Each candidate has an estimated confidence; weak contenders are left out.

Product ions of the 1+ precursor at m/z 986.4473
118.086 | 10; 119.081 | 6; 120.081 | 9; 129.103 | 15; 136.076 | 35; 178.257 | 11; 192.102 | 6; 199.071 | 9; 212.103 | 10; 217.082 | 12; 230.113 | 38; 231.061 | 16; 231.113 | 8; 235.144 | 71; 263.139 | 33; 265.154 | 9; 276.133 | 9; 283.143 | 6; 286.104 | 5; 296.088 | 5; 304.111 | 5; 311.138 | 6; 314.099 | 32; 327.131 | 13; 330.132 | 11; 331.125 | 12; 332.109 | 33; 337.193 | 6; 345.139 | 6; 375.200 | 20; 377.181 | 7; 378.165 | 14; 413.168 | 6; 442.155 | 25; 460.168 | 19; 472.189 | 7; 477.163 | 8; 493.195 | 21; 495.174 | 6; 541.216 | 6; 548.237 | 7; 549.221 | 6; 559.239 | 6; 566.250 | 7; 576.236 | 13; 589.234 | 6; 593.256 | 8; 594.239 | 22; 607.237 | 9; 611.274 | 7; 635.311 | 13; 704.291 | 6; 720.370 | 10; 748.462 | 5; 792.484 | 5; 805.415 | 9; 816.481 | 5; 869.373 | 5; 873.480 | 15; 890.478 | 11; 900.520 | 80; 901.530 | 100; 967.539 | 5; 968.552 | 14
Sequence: YVDDTQFV [firm]
Mods: none
Molecular formula: C45H63N9O16
Share of listed intensity explained: 41%
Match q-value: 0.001
Precursor neutral mass: 985.440 Da
Order taken from the database: Y1-V2
Peaks accounted for:
- 118.09: y1
- 120.08: imm F
- 136.08: imm Y
- 235.14: a2
- 263.14: b2
- 265.15: y2
- 314.10: int. DDT-H2O
- 327.13: int. DTQ-H2O
- 330.13: int. VDD
- 332.11: int. DDT
- 345.14: int. DTQ
- 375.20: y3-H2O
- 377.18: int. TQF
- 378.17: b3
- 460.17: int. DDTQ
- 493.20: b4
- 566.25: a5
- 576.24: b5-H2O
- 594.24: b5
- 704.29: b6-H2O
- 869.37: b7

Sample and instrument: Organism(s): Homo sapiens. The sample: clinical group: acute myeloid leukemia; extract: HLA-bound peptides (immunoprecipitation). Sample preparation did not include digestion with a protease. Fragmentation method: HCD.